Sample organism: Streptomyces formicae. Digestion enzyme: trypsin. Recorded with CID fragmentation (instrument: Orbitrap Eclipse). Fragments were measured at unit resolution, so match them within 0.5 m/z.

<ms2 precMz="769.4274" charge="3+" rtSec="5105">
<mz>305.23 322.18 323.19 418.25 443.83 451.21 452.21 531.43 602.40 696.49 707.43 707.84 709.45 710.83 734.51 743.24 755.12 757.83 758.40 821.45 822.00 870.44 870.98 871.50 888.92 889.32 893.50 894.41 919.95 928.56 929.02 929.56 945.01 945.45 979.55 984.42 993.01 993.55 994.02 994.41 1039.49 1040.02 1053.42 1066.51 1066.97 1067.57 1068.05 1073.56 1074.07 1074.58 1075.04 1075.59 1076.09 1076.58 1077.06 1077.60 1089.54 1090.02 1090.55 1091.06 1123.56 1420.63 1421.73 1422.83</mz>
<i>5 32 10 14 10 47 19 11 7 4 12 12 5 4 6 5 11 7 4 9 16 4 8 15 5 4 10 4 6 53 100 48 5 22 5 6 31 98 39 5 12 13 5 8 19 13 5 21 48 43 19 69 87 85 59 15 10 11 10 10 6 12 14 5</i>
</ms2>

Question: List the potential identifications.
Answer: [TMTpro]-LIAQRPSLTEEVVDEFR
Confidence: confident

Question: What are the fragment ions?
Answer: y2 = 322.18 | y3 = 451.21 | y7 = 893.50 | y9 = 1123.56 | y12 = 1420.63 | y12(2+) = 710.83 | y15(2+) = 888.92 | y16(2+) = 945.45 | b1 = 418.25 | b2 = 531.43 | b3 = 602.40 | b5(2+) = 443.83 | b10(2+) = 707.84 | b12(2+) = 821.45 | b13(2+) = 871.50 | b14(2+) = 929.02 | b15(2+) = 993.01 | b16(2+) = 1066.97 | y2-17 = 305.23 | y3 iso1 = 452.21 | y7 iso1 = 894.41

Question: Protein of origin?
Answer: DNA-directed RNA polymerase subunit alpha (rpoA, A0A291QDG2), residues 2 to 18.